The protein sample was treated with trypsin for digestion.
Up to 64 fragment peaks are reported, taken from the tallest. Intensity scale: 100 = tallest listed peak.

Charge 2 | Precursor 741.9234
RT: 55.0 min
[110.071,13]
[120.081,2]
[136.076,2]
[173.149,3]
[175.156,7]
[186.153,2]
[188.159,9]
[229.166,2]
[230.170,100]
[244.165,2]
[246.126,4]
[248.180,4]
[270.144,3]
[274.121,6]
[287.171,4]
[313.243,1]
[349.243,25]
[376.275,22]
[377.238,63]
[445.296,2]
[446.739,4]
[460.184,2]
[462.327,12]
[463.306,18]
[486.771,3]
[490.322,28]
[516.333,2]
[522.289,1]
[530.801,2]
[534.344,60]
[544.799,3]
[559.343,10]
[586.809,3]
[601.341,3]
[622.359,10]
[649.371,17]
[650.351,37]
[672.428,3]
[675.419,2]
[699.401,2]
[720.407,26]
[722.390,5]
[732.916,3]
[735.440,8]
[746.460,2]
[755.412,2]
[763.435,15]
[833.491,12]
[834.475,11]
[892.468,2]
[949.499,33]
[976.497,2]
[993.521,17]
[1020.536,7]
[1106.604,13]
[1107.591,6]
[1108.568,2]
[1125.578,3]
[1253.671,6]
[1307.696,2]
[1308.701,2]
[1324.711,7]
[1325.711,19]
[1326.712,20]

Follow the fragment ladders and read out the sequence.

The precursor m/z of 741.9234 at charge 2+ translates to a neutral mass of 1481.832 Da.

y ladder (C-terminus first), start = water + proton (19.018):
y1 376.275: +357.257 = K(+229.16)
y2 463.306: +87.031 = S
y3 534.344: +71.038 = A
y4 649.371: +115.027 = D
y5 720.407: +71.036 = A
y6 833.491: +113.084 = L/I
y7 993.521: +160.030 = C(+57.02)
y8 1106.604: +113.083 = L/I
Last y ion to MH+: 376.24 = F with the terminal +229.16

b ions: N-terminus first, starting mass one proton (1.007):
b1 377.238: +376.231 = F with the terminal +229.16
b2 490.322: +113.084 = L/I
b3 650.351: +160.029 = C(+57.02)
b4 763.435: +113.084 = L/I
b5 834.475: +71.040 = A
b6 949.499: +115.024 = D
b7 1020.536: +71.037 = A
The gap from the last b ion to the whole peptide (MH+, less water) is 444.29, which corresponds to a gap, perhaps K(+229.16) + S

The matching sequence is (+229.16)-FIC(+57.02)IADASK(+229.16), which has a calculated mass of 1481.832 Da. Note that the steps do not separate L from I.

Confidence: 0.99
Annotated peaks: 120.081 [imm. F], 230.170 [whole tag], 246.126 [internal-IC(+57.02)-CO], 274.121 [internal-IC(+57.02)], 349.243 [a1], 376.275 [y1], 377.238 [b1], 445.296 [y2-H2O], 460.184 [internal-C(+57.02)IAD], 462.327 [a2], 463.306 [y2], 490.322 [b2], 516.333 [y3-H2O], 534.344 [y3], 544.799 [y8-H2O^2], 622.359 [a3], 649.371 [y4], 650.351 [b3], 720.407 [y5], 732.916 [p-H2O^2], 735.440 [a4], 763.435 [b4], 833.491 [y6], 834.475 [b5], 949.499 [b6], 976.497 [y7-NH3], 993.521 [y7], 1020.536 [b7], 1106.604 [y8]